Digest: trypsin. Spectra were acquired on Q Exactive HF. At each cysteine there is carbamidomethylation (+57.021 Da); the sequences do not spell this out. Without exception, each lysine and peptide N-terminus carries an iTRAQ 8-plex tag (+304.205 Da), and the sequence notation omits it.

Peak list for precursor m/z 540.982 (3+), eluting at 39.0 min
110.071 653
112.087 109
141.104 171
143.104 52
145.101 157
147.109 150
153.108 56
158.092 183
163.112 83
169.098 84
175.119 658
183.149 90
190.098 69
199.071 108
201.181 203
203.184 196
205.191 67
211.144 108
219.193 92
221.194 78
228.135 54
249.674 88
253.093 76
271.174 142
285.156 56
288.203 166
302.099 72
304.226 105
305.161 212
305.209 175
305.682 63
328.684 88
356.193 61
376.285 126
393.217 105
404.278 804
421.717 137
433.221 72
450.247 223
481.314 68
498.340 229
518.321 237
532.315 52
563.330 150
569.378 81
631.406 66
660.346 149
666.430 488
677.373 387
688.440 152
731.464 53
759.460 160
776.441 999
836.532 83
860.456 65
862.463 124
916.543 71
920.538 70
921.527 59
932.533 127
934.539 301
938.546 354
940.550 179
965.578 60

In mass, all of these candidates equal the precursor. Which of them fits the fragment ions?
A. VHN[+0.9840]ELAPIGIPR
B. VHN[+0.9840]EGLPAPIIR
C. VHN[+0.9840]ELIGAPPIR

B, namely VHN[+0.9840]EGLPAPIIR.

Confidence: 0.98
Peak identities: 110.07 -> immonium H; 112.09 -> immonium R-17; 158.09 -> y1-17; 175.12 -> y1; 249.67 -> y4^2; 271.17 -> b2^2; 288.20 -> y2; 302.10 -> internal-N[+0.9840]EG; 328.68 -> b3^2; 376.29 -> a1; 404.28 -> b1; 421.72 -> b5^2; 481.31 -> y4-17; 498.34 -> y4; 569.38 -> y5; 666.43 -> y6; 836.53 -> y8; 965.58 -> y9